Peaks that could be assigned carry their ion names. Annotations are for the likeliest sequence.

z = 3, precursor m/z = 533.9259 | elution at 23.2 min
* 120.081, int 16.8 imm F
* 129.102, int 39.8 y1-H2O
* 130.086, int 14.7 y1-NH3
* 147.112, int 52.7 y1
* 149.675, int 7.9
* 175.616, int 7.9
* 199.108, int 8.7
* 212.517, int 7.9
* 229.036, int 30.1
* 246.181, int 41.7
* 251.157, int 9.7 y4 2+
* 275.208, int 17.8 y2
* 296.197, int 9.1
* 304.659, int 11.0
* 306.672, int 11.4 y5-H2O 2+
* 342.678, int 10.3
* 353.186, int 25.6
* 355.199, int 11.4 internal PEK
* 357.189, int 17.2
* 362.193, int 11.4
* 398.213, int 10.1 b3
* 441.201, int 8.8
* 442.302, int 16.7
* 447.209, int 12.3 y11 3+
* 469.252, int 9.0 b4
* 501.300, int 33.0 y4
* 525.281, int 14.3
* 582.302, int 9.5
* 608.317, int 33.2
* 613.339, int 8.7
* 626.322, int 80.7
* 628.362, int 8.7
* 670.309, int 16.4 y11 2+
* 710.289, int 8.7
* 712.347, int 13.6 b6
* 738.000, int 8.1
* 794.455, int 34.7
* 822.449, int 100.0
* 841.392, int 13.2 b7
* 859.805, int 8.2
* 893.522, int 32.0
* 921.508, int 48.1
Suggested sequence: LFHANEEEEPEKK
Match confidence: 99%
Modified residues: none
Chemical formula: C70H106N18O25
Precursor mass error: -1.1 ppm
Bond coverage: 8 of 12
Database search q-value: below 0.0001
Residues whose order the peaks leave open: L1-F2, N5-E6, P10-E11
Likely also present: RAEPATPVVK/2 at m/z 534.31, with y2 246.181, b3 357.189, y4 442.302, b5 525.281, b6 626.322, b8 822.449, b9 921.508

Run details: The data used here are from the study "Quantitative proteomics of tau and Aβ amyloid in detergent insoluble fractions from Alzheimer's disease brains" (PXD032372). organism=Homo sapiens. Recorded for this sample: material: frontal cortex; clinical group: Alzheimer's disease. The protease used was trypsin. Spectra were recorded on Orbitrap Eclipse using HCD fragmentation.